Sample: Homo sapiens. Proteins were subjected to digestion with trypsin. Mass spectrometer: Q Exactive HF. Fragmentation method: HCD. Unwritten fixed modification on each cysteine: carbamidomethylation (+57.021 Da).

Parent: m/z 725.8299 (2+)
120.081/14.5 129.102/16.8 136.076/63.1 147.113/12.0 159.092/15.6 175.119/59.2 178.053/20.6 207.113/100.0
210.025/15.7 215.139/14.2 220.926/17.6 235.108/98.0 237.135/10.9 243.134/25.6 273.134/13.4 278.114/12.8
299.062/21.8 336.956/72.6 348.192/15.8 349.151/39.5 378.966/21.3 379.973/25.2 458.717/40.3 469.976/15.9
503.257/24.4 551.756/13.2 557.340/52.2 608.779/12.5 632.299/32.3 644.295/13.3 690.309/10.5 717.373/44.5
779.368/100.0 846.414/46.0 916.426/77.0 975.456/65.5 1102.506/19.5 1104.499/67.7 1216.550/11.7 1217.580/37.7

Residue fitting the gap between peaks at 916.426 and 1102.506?
The match is tryptophan (W): gap 186.080, residue mass 186.079.

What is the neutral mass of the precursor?
From (m/z − 1.00728) × 2 we get 1449.645 Da.

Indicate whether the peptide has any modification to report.
No reportable modification.

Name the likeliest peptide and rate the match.
* AYNWHFEVNDR (99%)

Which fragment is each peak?
175.119 y1, 503.257 y4, 632.299 y5, 779.368 y6, 916.426 y7, 458.717 y7^2, 1102.506 y8, 551.756 y8^2, 1216.550 y9, 608.779 y9^2, 690.309 y10^2, 235.108 b2, 349.151 b3, 207.113 a2, 278.114 internal YN, 120.081 immonium F, 136.076 immonium Y, 159.092 immonium W

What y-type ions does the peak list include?
y1, y4, y5, y6, y7, y8, y9 and y10.

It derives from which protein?
Major vault protein (MVP, Q14764), residues 542 to 552.

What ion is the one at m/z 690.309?
The signal at m/z 690.309 is annotated y10^2: the last 10 residues (YNWHFEVNDR), charge 2+.